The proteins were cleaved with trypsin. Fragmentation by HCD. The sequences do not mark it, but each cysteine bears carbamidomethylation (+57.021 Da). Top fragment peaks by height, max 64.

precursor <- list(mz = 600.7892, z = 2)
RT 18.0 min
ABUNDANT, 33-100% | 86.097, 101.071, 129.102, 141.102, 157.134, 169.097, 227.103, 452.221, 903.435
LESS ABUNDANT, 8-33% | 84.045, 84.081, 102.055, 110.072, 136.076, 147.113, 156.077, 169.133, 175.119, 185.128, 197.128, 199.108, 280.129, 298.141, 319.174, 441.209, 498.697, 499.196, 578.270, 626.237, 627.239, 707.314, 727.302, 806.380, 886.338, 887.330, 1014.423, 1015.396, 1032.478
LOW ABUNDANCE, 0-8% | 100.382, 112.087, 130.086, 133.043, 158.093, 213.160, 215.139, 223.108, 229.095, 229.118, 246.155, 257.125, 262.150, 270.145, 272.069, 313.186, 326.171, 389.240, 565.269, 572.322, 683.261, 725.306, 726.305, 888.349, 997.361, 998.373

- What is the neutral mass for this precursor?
  Neutral mass = 2 × (m/z − 1.00728) = 1199.564 Da.

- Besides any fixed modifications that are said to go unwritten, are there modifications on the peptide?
  None to report.

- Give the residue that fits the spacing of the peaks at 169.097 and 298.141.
  Spacing 129.044 -> glutamate (E), residue mass 129.043.

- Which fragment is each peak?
  175.12 is y1, 262.15 is y2, 319.17 is y3, 578.27 is y5, 707.31 is y6, 806.38 is y7, 903.44 is y8, 452.22 is y8++, 1032.48 is y9, 565.27 is y10++, 169.10 is b2, 298.14 is b3, 158.09 is y1-NH3, 280.13 is b3-H2O, 141.10 is a2, 270.15 is a3, 326.17 is internal EPV, 84.05 is immonium E-H2O, 102.06 is immonium E, 112.09 is immonium R-NH3, 133.04 is immonium C(cam)

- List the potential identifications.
  * APEPVECVGSR (confidence 0.99)

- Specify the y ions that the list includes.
  y1, y2, y3, y5, y6, y7, y8, y9 and y10.